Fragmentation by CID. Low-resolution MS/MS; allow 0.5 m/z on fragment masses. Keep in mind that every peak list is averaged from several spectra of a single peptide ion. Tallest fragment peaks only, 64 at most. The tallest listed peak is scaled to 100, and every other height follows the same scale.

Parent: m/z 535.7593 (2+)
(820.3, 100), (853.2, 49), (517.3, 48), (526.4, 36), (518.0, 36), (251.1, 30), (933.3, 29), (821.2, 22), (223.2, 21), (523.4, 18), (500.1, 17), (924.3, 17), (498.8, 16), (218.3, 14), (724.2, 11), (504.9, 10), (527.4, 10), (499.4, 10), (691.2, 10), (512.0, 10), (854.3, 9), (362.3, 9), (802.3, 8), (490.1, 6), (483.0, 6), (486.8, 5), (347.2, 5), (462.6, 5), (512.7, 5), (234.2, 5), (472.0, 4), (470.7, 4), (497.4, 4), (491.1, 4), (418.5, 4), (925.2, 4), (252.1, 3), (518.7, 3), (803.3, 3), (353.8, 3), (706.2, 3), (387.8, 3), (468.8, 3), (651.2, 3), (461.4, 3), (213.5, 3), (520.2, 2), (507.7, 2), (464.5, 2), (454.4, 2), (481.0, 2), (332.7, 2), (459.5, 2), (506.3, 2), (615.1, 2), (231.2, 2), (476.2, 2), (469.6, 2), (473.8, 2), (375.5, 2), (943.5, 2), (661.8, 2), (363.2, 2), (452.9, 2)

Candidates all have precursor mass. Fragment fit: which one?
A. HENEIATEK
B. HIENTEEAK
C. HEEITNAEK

B

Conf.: 99%
Interpreted peaks: 223.2 -> a2, 251.1 -> b2, 347.2 -> y3, 526.4 -> precursor-H2O++, 691.2 -> y6, 706.2 -> b6-H2O, 724.2 -> b6, 802.3 -> y7-H2O, 820.3 -> y7, 821.2 -> y7 13C, 853.2 -> b7, 854.3 -> b7 13C, 924.3 -> b8, 925.2 -> b8 13C, 933.3 -> y8